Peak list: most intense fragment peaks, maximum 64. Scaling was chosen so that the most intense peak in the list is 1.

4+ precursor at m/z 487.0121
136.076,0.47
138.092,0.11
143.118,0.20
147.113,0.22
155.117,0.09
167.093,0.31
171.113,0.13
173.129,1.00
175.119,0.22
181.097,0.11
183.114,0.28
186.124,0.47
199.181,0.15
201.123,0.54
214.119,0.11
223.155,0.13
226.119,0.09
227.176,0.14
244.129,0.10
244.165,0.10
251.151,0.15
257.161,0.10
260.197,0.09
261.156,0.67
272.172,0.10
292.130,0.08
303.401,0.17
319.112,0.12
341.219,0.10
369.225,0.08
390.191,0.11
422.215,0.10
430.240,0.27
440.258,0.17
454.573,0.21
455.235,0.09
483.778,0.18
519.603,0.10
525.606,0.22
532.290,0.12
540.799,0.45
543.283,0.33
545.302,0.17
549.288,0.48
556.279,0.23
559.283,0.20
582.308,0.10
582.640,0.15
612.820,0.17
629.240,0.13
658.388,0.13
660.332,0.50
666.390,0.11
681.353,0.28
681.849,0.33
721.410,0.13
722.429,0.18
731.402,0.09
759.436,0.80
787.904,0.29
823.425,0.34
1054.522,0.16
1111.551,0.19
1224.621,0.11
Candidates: {"VTVAGGVHISGLH[Carbamidomethyl]TESAPR": "fair, 70%", "something unlisted": "speculative, 30%"}
Observed mass: 1944.019 Da
Matched peaks: 175.119 = y1; 272.172 = y2; 430.240 = y4; 559.283 = y5; 660.332 = y6; 1111.551 = y10; 556.279 = y10^2; 612.820 = y11^2; 681.353 = y12^2; 454.573 = y12^3; 787.904 = y15^2; 525.606 = y15^3; 823.425 = y16^2; 549.288 = y16^3; 582.308 = y17^3; 201.123 = b2; 183.114 = b2-H2O; 173.129 = a2; 143.118 = int. VA-CO; 171.113 = int. VA; 214.119 = int. GGV; 223.155 = int. HI-CO; 251.151 = int. HI; 582.640 = y17^3 M+1; 681.849 = y12^2 M+1

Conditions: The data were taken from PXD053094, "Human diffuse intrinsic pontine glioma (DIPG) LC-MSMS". The sample under study is from Homo sapiens. Peptides were generated by digestion with trypsin. Instrument and fragmentation method: Q Exactive HF, HCD.